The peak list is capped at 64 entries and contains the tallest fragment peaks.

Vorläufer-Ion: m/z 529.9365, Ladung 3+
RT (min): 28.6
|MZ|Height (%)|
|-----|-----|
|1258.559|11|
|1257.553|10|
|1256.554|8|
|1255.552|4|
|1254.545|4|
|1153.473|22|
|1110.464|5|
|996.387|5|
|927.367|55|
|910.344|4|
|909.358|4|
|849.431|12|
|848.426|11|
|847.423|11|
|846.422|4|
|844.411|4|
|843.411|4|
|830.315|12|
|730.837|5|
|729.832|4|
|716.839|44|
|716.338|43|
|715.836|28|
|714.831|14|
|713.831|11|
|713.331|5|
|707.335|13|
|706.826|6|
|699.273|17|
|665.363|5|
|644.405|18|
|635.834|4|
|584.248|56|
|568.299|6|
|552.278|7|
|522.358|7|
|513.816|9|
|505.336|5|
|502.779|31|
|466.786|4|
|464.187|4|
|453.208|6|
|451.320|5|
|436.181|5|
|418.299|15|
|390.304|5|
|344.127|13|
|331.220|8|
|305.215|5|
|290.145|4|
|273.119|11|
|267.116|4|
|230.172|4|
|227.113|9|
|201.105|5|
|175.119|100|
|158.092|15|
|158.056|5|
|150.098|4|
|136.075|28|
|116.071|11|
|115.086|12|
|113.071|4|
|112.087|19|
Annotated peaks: 112.087: imm R-NH3 | 136.075: imm Y | 158.092: y1-NH3 | 175.119: y1 | 273.119: y2-NH3 | 290.145: y2 | 305.215: tag ion | 331.220: b3++ | 344.127: internal PMD | 390.304: a1 | 418.299: b1 | 436.181: y3-NH3 | 453.208: y3 | 464.187: y7++ | 502.779: b6++ | 568.299: b7++ | 584.248: y4 | 644.405: b3-NH3 | 699.273: y5 | 830.315: y6 | 909.358: y7-H2O | 910.344: y7-NH3 | 927.367: y7 | 1153.473: y9-NH3
Ranked matches:
1. [TMTpro]-ISRPMDMYDR [99%]
Modifications: a TMTpro tag on the N-terminus; Theoretical neutral mass: 1586.7870 Da; Precursor mass error: +0.4 ppm; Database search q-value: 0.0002; Source protein: YLP motif-containing protein 1 (YLPM1, P49750); Measured neutral mass: 1586.788 Da

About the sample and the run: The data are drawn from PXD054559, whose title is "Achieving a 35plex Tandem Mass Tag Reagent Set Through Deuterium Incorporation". Sample origin: Homo sapiens. Experimental condition: material: cells. The proteins had been digested by trypsin. Method used for fragmentation: HCD.